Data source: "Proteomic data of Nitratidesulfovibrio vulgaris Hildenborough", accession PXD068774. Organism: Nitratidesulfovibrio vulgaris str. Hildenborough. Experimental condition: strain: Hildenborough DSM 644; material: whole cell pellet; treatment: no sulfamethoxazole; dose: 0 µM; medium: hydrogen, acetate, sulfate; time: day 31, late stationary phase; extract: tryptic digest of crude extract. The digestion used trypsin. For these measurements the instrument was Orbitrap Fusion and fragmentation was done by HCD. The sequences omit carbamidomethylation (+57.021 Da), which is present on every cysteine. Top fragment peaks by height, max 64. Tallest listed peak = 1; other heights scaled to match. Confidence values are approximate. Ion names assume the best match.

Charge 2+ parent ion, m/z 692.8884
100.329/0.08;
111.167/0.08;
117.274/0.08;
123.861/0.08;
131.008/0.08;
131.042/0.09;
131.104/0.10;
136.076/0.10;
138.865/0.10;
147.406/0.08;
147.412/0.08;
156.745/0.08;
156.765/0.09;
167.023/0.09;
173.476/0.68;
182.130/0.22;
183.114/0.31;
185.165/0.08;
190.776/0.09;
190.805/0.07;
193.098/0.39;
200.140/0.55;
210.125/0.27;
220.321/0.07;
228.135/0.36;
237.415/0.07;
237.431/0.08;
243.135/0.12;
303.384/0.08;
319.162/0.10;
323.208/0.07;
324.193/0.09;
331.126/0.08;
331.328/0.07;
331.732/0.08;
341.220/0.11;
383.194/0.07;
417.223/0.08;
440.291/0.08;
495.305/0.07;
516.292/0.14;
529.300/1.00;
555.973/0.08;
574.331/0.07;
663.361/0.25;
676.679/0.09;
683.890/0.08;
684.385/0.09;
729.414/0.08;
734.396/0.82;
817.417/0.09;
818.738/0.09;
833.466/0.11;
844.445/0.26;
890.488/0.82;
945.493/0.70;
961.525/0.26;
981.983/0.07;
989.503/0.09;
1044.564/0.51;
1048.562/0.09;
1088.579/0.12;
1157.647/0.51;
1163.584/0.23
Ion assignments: 319.162: y3 +GDK, 529.300: y5 +PL, 729.414: y7 +TV, 844.445: y8 +D, 945.493: y9 +T, 1044.564: y10 +V, 1157.647: y11 +I, 228.135: b2 +QV, 341.220: b3 +I, 440.291: b4 +V, 210.125: b2-H2O, 323.208: b3-H2O, 324.193: b3-NH3, 200.140: a2, 683.890: parent-H2O 2+, 383.194: internal-PLGD, 684.385: parent-H2O 2+ isotope
Top hit: QVIVTDTVPLGDK (prob. 0.99)
Modified residues: none
Chemical formula: C61H105N15O21
Monoisotopic mass: 1383.7609 Da
Error: +0.9 ppm
Explained intensity: 40%
Bonds covered: 7 of 12
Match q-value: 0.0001
Protein: Ribose-phosphate pyrophosphokinase (prsA, Q72BQ9)
Protein's organism: Nitratidesulfovibrio vulgaris